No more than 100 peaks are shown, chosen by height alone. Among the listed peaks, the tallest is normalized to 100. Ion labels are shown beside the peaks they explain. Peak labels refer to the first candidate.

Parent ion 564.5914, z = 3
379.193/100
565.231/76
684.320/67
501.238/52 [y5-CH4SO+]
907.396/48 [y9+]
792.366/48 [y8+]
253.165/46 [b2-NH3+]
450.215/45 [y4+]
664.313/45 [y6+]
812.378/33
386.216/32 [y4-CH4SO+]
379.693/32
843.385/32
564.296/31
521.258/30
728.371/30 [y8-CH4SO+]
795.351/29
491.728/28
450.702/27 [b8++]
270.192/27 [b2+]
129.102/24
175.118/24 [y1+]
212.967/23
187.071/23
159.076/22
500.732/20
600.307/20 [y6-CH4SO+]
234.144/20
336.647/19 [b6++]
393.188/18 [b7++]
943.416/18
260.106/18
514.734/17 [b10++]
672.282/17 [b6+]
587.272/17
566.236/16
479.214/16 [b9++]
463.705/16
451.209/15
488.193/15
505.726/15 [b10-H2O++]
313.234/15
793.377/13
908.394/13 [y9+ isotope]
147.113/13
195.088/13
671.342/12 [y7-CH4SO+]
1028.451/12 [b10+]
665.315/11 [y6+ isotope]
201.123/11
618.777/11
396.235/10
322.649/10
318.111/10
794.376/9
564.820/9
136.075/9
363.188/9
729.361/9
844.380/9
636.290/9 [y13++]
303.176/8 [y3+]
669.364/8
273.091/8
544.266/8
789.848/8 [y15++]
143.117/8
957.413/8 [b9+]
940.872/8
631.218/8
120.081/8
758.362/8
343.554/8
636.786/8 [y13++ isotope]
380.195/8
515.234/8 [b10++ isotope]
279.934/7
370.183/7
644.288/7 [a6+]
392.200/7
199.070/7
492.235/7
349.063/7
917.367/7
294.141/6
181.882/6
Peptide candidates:
1. LRC[Trioxidation]GHGLDGAVDM[Oxidation]GAR (confidence 85%)
Mods: trioxidation on C3 and oxidation on M13; Error: +0.5 ppm; Explained intensity: 39%; Bond coverage: 11 of 15; From protein: Aldehyde dehydrogenase family 16 member A1 (ALDH16A1, A6QR56)

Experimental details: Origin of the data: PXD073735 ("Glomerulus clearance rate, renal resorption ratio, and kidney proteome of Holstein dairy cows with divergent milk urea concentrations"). The specimen is from Bos taurus. Enzyme: trypsin. Measurements were performed with Q Exactive HF as the instrument.